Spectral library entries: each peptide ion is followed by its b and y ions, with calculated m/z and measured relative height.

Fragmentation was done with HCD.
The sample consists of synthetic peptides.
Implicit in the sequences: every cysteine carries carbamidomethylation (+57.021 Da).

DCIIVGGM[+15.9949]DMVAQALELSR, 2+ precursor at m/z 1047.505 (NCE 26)
• [1705.861,5.3%] = y16
• [1592.777,31.4%] = y15
• [1590.732,1.3%] = b15
• [1493.709,80.1%] = y14
• [1477.648,4.6%] = b14
• [1436.687,17.7%] = y13
• [1406.611,2.5%] = b13
• [1379.666,6.8%] = y12
• [1278.553,3.8%] = b12
• [1232.630,11.0%] = y11
• [1207.516,10.8%] = b11
• [1117.603,8.0%] = y10
• [1108.447,5.4%] = b10
• [986.563,16.0%] = y9
• [977.407,3.7%] = b9
• [909.976,6.4%] = y17 2+
• [887.495,37.6%] = y8
• [862.380,5.5%] = b8
• [853.434,21.4%] = y16 2+
• [816.457,16.7%] = y7
• [796.892,20.1%] = y15 2+
• [747.358,4.1%] = y14 2+
• [715.344,3.7%] = b7
• [688.399,21.1%] = y6
• [658.323,9.8%] = b6
• [617.362,13.5%] = y5
• [601.301,32.3%] = b5
• [504.278,24.0%] = y4
• [502.233,85.6%] = b4
• [389.149,100.0%] = b3
• [375.235,16.7%] = y3
• [276.065,32.6%] = b2
• [262.151,18.7%] = y2
• [175.119,6.9%] = y1

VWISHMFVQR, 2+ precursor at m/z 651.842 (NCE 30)
• [1017.530,60.2%] = y8
• [904.446,95.2%] = y7
• [817.414,37.1%] = y6
• [680.355,29.9%] = y5
• [602.308,43.8%] = y9 2+
• [549.314,22.4%] = y4
• [509.269,44.4%] = y8 2+
• [452.727,30.9%] = y7 2+
• [409.211,19.6%] = y6 2+
• [402.246,5.5%] = y3
• [303.178,4.8%] = y2
• [286.155,100.0%] = b2
• [175.119,21.9%] = y1

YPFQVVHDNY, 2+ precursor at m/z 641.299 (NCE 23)
• [1118.526,13.0%] = y9
• [1100.516,3.8%] = b9
• [1021.474,34.4%] = y8
• [986.473,12.0%] = b8
• [874.405,15.7%] = y7
• [871.446,13.6%] = b7
• [746.347,17.5%] = y6
• [734.387,13.3%] = b6
• [647.278,15.9%] = y5
• [635.319,10.0%] = b5
• [559.767,100.0%] = y9 2+
• [550.762,65.6%] = b9 2+
• [548.210,22.9%] = y4
• [536.250,7.3%] = b4
• [511.241,15.0%] = y8 2+
• [493.740,12.9%] = b8 2+
• [436.227,3.3%] = b7 2+
• [411.151,6.2%] = y3
• [408.192,8.4%] = b3
• [296.124,10.2%] = y2
• [261.123,21.2%] = b2
• [182.081,5.4%] = y1

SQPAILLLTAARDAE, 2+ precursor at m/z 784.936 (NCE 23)
• [1421.811,1.0%] = b14
• [1353.774,28.9%] = y13
• [1350.774,1.4%] = b13
• [1256.721,1.7%] = y12
• [1235.747,3.9%] = b12
• [1185.684,5.8%] = y11
• [1079.646,1.9%] = b11
• [1072.600,20.3%] = y10
• [1008.609,1.1%] = b10
• [959.516,17.1%] = y9
• [937.572,4.6%] = b9
• [846.432,24.1%] = y8
• [836.524,9.5%] = b8
• [741.420,0.7%] = y14 2+
• [733.348,33.3%] = y7
• [723.440,13.0%] = b7
• [711.409,11.7%] = b14 2+
• [677.390,100.0%] = y13 2+
• [675.891,10.9%] = b13 2+
• [632.300,23.1%] = y6
• [618.377,2.9%] = b12 2+
• [610.356,14.2%] = b6
• [593.346,1.9%] = y11 2+
• [561.263,21.5%] = y5
• [497.272,20.4%] = b5
• [490.226,13.9%] = y4
• [384.188,12.5%] = b4
• [334.124,6.8%] = y3
• [313.151,2.0%] = b3
• [219.098,3.8%] = y2
• [216.098,53.6%] = b2
• [148.060,5.3%] = y1

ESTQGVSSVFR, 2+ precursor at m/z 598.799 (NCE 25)
• [1067.548,0.9%] = y10
• [980.516,9.0%] = y9
• [879.468,23.2%] = y8
• [751.410,99.3%] = y7
• [694.388,19.5%] = y6
• [689.310,1.2%] = b7
• [602.278,3.7%] = b6
• [595.320,100.0%] = y5
• [534.278,2.7%] = y10 2+
• [508.288,16.9%] = y4
• [503.210,3.4%] = b5
• [490.762,22.2%] = y9 2+
• [446.188,4.4%] = b4
• [440.238,9.0%] = y8 2+
• [421.256,6.4%] = y3
• [322.187,14.1%] = y2
• [318.130,2.4%] = b3
• [217.082,5.2%] = b2
• [175.119,5.5%] = y1

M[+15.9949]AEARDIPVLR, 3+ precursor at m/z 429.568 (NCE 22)
• [803.372,14.1%] = b7
• [690.288,14.8%] = b6
• [597.408,4.2%] = y5
• [570.330,49.8%] = y10 2+
• [534.812,61.0%] = y9 2+
• [484.324,100.0%] = y4
• [470.290,27.3%] = y8 2+
• [450.716,3.5%] = b8 2+
• [434.772,2.9%] = y7 2+
• [387.271,12.9%] = y3
• [348.122,4.4%] = b3
• [345.647,21.5%] = b6 2+
• [288.203,5.9%] = y2
• [242.666,56.5%] = y4 2+
• [219.080,12.8%] = b2
• [175.119,3.0%] = y1

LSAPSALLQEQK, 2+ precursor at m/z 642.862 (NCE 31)
• [1171.632,13.9%] = y11
• [1084.600,14.3%] = y10
• [1013.563,87.3%] = y9
• [916.510,51.6%] = y8
• [829.478,30.4%] = y7
• [758.441,25.8%] = y6
• [645.357,33.4%] = y5
• [640.366,0.8%] = b7
• [542.803,12.5%] = y10 2+
• [532.273,20.8%] = y4
• [507.285,100.0%] = y9 2+
• [404.214,8.2%] = y3
• [369.213,10.6%] = b4
• [275.171,8.0%] = y2
• [272.160,3.2%] = b3
• [201.123,13.2%] = b2
• [147.113,4.6%] = y1

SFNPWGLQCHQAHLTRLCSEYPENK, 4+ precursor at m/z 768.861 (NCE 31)
• [1314.116,6.2%] = y21 2+
• [1221.076,28.2%] = y20 2+
• [1192.565,7.1%] = y19 2+
• [1139.504,3.3%] = y9
• [1136.023,8.5%] = y18 2+
• [1071.994,18.3%] = y17 2+
• [991.979,10.1%] = y16 2+
• [946.778,11.1%] = y23 3+
• [923.449,11.2%] = y15 2+
• [908.764,100.0%] = y22 3+
• [876.413,52.3%] = y21 3+
• [859.420,14.5%] = y14 2+
• [823.901,12.8%] = y13 2+
• [814.386,88.0%] = y20 3+
• [795.379,13.5%] = y19 3+
• [779.357,5.4%] = y6
• [757.685,13.4%] = y18 3+
• [755.372,4.8%] = y12 2+
• [714.998,7.8%] = y17 3+
• [713.820,3.2%] = b12 2+
• [698.830,4.8%] = y11 2+
• [650.314,13.6%] = y5
• [614.272,3.4%] = b10 2+
• [487.251,40.6%] = y4
• [349.151,17.9%] = b3
• [261.156,57.6%] = y2
• [244.129,13.2%] = y4 2+
• [235.108,58.8%] = b2
• [147.113,22.4%] = y1